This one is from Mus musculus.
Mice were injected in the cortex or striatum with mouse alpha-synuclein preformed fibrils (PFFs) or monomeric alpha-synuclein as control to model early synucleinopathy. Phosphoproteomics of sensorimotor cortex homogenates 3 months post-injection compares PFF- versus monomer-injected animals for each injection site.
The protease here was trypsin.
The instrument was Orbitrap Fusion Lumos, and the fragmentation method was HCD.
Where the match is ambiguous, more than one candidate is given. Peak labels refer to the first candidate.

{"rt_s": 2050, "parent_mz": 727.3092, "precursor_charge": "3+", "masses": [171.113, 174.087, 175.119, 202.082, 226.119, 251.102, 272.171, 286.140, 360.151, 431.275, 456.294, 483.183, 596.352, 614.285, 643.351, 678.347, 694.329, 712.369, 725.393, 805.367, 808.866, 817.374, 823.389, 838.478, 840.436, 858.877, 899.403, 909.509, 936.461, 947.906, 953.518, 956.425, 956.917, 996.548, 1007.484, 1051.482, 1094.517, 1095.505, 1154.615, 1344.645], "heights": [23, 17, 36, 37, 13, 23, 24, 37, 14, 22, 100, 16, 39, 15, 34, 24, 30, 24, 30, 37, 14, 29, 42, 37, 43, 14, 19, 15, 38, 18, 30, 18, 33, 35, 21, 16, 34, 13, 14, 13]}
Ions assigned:
175.12	y1 +R
431.28	y3 +KQ
643.35	y5 +PD
171.11	b2 +VA
286.14	b3 +D
712.37	y6-98
840.44	y7-98
953.52	y8-98
817.37	y13-98(2+)
956.43	y15-98(2+)
Match: VADYC[+57.0215]ENNYIQS[+79.9663]PDKQR (prob. 99%)
Formula: C88H135N26O35PS; Monoisotopic mass: 2178.9041 Da; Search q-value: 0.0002